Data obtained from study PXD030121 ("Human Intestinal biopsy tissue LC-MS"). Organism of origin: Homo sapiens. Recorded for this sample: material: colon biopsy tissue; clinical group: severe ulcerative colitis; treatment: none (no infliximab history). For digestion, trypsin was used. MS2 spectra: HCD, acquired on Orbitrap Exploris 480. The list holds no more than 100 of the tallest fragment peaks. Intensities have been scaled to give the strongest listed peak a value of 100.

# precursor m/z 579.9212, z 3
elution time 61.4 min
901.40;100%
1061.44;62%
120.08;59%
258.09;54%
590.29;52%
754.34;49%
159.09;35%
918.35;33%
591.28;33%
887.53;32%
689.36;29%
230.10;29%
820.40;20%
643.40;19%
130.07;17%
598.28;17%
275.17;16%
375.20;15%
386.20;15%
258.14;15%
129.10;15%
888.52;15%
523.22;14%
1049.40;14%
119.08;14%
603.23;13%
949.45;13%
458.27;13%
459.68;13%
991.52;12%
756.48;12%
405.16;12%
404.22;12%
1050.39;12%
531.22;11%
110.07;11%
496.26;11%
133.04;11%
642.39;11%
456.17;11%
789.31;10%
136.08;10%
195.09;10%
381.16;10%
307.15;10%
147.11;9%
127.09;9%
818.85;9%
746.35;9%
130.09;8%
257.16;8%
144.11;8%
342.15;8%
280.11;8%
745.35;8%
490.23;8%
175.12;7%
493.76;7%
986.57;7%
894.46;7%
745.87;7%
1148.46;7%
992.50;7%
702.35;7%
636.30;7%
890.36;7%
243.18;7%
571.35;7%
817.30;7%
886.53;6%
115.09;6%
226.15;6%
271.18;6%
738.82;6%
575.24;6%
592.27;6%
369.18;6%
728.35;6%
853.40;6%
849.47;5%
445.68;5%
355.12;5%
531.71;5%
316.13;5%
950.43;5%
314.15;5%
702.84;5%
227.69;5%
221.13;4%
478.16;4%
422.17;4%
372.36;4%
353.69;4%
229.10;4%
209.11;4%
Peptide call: TC[Carbamidomethyl]GHFWEMVWEQK (prob. 99%)
Mods: carbamidomethylation on C2
Formula: C79H108N20O21S2
Bond coverage: 10 of 12
Organism: Homo sapiens
Peptide ends: one end was not made by the enzyme
Peak labels: y1 = 147.11, y2 = 275.17, y3 = 404.22, y4 = 590.29, y5 = 689.36, y6 = 820.40, y7 = 949.45, y12^2+ = 818.85, b4 = 456.17, b5 = 603.23, b6 = 789.31, b7 = 918.35, b7^2+ = 459.68, b8 = 1049.40, b9 = 1148.46, y1-H2O = 129.10, y1-NH3 = 130.09, y2-H2O = 257.16, y2-NH3 = 258.14, y3-H2O = 386.20, a5 = 575.24, a7 = 890.36, GHF internal = 342.15, C[Carbamidomethyl]GH internal = 355.12, H immonium = 110.07, F immonium = 120.08, C(cam) immonium = 133.04, W immonium = 159.09